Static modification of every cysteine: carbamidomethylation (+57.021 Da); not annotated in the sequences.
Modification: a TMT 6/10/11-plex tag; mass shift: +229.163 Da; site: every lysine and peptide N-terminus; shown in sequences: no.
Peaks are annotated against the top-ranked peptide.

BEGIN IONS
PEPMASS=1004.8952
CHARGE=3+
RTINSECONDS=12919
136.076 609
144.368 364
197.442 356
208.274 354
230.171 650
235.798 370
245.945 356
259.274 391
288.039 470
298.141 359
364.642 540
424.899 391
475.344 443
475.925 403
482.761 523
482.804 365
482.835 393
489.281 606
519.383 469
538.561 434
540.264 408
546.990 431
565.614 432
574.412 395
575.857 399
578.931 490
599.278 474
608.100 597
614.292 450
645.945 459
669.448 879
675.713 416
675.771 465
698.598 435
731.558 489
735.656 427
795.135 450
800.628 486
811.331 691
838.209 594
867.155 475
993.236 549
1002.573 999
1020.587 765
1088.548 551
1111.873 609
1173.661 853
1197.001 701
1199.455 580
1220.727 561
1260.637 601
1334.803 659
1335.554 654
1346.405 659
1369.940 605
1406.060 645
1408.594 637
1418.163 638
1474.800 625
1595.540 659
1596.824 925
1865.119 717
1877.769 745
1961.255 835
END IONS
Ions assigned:
m/z 475.344: y2+ +VK
m/z 574.412: y3+ +V
m/z 1173.661: y9+
m/z 669.448: b5+
m/z 1020.587: b8+ +YST
m/z 1002.573: b8-H2O+
m/z 136.076: Y immonium
m/z 230.171: cleaved tag
Assignment: VGALVYSTIVPEYFAPSDNSVVVK - 60%
Observed mass: 3011.664 Da

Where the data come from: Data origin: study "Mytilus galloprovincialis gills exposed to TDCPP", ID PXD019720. The material is from Mytilus galloprovincialis. Sample conditions: run type: fraction series; material: gills; mixed conditions: control, solvent control (acetone) and TDCPP 10 µg/L at 7 and 28 days; extract: high pH reversed-phase peptide fraction; fraction: fraction 7. Digestion was done with trypsin. Run on LTQ Orbitrap Elite.